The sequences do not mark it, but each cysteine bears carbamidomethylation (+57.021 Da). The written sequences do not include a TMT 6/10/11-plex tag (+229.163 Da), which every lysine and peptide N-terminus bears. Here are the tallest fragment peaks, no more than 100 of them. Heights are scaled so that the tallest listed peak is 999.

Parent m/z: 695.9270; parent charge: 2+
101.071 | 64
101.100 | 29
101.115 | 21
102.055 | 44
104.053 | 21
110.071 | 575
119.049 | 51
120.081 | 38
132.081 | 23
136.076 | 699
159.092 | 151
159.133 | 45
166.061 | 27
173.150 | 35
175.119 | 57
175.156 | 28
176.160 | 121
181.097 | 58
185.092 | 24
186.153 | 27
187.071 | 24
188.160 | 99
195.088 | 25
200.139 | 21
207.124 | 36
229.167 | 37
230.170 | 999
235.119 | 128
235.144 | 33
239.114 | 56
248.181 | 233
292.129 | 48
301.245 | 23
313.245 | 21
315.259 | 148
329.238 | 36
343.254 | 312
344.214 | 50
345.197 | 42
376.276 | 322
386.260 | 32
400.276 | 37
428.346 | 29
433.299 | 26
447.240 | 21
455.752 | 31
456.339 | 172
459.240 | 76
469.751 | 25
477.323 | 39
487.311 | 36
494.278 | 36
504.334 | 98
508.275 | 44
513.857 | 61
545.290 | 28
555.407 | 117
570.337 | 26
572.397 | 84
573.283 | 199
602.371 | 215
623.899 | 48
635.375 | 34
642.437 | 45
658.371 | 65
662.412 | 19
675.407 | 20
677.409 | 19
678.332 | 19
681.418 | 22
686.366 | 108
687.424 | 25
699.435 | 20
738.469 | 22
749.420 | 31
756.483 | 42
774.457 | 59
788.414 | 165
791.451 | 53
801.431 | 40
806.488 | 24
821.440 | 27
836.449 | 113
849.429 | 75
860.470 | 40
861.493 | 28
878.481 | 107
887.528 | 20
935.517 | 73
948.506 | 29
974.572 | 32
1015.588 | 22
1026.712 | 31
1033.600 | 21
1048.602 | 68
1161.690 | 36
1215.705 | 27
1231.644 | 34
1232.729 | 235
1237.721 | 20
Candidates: {"LLVSNMQK": "high"}
Bonds covered: 7 of 7; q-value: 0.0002; Source protein: Anterior gradient 2 (AGR2, I3KG27); Taxon: Oreochromis niloticus; Order not shown by the fragments: none
Labelled peaks: 230.170 = cleaved tag, 376.276 = y1, 343.254 = b1, 456.339 = b2, 315.259 = a1, 555.407 = b3, 836.449 = y5, 504.334 = y2, 935.517 = y6, 1048.602 = y7, 101.071 = imm Q, 642.437 = b4, 756.483 = b5, 487.311 = y2-NH3, 635.375 = y3, 749.420 = y4, 428.346 = a2, 738.469 = b5-H2O, 1015.588 = b7, 104.053 = imm M, 887.528 = b6

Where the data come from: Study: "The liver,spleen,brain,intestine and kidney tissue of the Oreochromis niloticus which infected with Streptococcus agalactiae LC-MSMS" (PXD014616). Taxonomy: Oreochromis niloticus niloticus. Recorded for this sample: fraction: 10. Proteins were digested with trypsin. MS instrument: Q Exactive | fragmentation: HCD.